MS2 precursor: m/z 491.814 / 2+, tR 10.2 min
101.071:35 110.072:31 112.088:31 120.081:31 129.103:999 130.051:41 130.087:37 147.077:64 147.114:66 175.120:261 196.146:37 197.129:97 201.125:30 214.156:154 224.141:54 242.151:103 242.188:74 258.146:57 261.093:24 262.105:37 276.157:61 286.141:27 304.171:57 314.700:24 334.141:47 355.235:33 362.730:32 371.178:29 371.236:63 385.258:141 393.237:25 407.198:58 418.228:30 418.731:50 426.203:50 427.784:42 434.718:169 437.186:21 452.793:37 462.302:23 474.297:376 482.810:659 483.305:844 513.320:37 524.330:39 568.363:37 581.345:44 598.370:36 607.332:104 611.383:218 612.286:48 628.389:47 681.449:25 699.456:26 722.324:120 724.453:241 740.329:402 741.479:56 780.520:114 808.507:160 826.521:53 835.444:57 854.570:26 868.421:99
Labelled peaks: y1 (175.120); y3 (385.258); y5 (628.389); y5 2+ (314.700); y6 (741.479); y7 (854.570); y7 2+ (427.784); b2 (242.151); b3 (355.235); b5 (598.370); b7 (808.507); y4-NH3 (524.330); y6-NH3 (724.453); y6-NH3 2+ (362.730); b2-H2O (224.141); b5-NH3 (581.345); a1 (101.071); a2 (214.156); parent-H2O 2+ (482.810); parent-NH3 2+ (483.305); int. IS (201.125); Imm-R-NH3 (112.088)
Ranked matches:
1. QLISRPLR - 98%
PTMs: none
Share of listed intensity explained: 43%
Bonds covered: 5 of 7
Measured neutral mass: 981.613 Da

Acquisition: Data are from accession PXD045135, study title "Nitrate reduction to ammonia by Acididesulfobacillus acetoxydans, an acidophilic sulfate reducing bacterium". The sample comes from Acididesulfobacillus acetoxydans. Experimental condition: strain: DSM 29876; material: cells; medium: anoxic basal medium with glycerol and yeast extract; time: mid-exponential phase; treatment: nitrate as electron acceptor (20 mM nitrate). enzyme=trypsin. Peptides were fragmented with HCD and the spectra were recorded on Orbitrap Exploris 480.